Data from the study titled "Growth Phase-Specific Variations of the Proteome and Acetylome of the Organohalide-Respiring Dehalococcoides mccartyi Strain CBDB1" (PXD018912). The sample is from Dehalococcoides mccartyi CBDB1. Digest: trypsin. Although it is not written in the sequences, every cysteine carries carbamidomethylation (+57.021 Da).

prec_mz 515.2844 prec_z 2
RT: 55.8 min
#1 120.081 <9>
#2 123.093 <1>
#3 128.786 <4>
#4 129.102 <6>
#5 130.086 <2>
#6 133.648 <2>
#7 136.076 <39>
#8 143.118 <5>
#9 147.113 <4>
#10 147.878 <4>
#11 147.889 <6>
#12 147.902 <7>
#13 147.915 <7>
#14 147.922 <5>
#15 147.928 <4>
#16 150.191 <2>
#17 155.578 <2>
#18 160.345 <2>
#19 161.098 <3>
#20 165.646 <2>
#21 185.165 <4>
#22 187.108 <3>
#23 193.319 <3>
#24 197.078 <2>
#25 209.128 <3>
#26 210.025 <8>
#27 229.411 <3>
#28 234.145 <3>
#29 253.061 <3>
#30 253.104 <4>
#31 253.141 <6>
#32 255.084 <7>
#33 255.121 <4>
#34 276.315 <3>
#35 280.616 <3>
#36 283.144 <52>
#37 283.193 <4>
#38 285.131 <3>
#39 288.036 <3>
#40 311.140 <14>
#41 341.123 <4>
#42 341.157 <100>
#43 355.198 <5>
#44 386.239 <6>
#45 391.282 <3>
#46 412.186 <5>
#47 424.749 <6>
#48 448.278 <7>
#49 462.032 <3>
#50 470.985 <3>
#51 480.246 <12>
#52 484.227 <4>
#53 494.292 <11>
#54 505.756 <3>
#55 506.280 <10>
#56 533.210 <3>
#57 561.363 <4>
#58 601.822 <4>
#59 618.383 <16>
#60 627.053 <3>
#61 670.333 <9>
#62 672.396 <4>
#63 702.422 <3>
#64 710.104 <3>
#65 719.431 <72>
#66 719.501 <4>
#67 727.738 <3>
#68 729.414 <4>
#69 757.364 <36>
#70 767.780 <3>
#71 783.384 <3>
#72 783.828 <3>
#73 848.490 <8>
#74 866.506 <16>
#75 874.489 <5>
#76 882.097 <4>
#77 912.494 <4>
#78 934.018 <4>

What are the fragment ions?
147.113 y1, 234.145 y2, 448.278 y4, 561.363 y5, 618.383 y6, 719.431 y7, 866.506 y8, 311.140 b2, 412.186 b3, 129.102 y1-H2O, 130.086 y1-NH3, 848.490 y8-H2O, 424.749 y8-H2O++, 283.144 a2, 506.280 precursor-H2O++, 120.081 Imm-F, 136.076 Imm-Y

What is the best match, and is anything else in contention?
YFTGITISK 0.99

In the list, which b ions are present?
b2 and b3.

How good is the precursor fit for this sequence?
m/z (calc) = 515.2844; error = 0.0 ppm.

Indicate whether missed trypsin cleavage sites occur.
No, none.